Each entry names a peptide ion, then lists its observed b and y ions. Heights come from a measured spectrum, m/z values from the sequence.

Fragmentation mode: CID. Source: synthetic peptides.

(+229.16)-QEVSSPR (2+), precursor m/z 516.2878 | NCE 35
175.119 ... 21 = y1
272.172 ... 15 = y2
273.156 ... 4 = y5^2
337.677 ... 3 = y6^2
358.229 ... 42 = b1
359.204 ... 15 = y3
446.236 ... 22 = y4
487.271 ... 100 = b2
545.304 ... 85 = y5
586.340 ... 61 = b3
673.372 ... 41 = b4
674.347 ... 71 = y6
760.404 ... 87 = b5
857.457 ... 25 = b6

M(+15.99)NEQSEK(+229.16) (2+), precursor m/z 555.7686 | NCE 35
262.086 ... 30 = b2
360.708 ... 1 = y4^2
376.276 ... 63 = y1
391.128 ... 40 = b3
425.229 ... 4 = y5^2
482.251 ... 3 = y6^2
505.318 ... 46 = y2
519.187 ... 39 = b4
592.350 ... 100 = y3
606.219 ... 13 = b5
720.409 ... 72 = y4
735.261 ... 13 = b6
849.452 ... 29 = y5
963.494 ... 2 = y6

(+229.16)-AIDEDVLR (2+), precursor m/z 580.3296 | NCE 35
175.119 ... 8 = y1
288.203 ... 2 = y2
301.207 ... 9 = b1
387.271 ... 73 = y3
414.291 ... 7 = b2
502.298 ... 15 = y4
529.318 ... 64 = b3
631.341 ... 57 = y5
658.361 ... 12 = b4
746.368 ... 6 = y6
773.388 ... 100 = b5
859.452 ... 9 = y7
872.456 ... 26 = b6
985.540 ... 18 = b7

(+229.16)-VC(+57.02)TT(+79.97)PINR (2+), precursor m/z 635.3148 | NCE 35
289.162 ... 4 = y2
329.239 ... 4 = b1
489.269 ... 3 = b2
499.299 ... 100 = y4
590.317 ... 3 = b3
771.331 ... 3 = b4
981.468 ... 5 = b6
1095.511 ... 3 = b7